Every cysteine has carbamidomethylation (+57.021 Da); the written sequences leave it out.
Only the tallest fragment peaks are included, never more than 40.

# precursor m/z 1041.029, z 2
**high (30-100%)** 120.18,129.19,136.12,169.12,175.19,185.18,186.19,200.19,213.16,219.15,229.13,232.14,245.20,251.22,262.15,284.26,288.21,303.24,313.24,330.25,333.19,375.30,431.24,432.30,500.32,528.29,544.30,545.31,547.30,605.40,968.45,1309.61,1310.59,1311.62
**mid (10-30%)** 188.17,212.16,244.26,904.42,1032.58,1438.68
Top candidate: ACAQLVKPGGDVFFSTLN(deam)R
ID confidence: likely, 75%
Not ruled out: something else - unlikely, 25%
Peaks accounted for: 175.19 = y1 | 1310.59 = y12 | 1438.68 = y13 | 232.14 = b2 | 303.24 = b3 | 431.24 = b4 | 544.30 = b5 | 120.18 = imm. F | 1311.62 = y12 M+1

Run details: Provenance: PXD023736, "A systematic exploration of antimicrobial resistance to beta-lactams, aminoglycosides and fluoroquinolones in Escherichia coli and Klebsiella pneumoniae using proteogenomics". Species sampled: Escherichia coli. Conditions of this sample: material: cell pellet; medium: Mueller-Hinton II broth; time: overnight culture. The digesting enzyme was trypsin. MS instrument: Orbitrap Fusion Lumos | fragmentation: HCD. The fragment scans are low resolution (about ±0.5 m/z).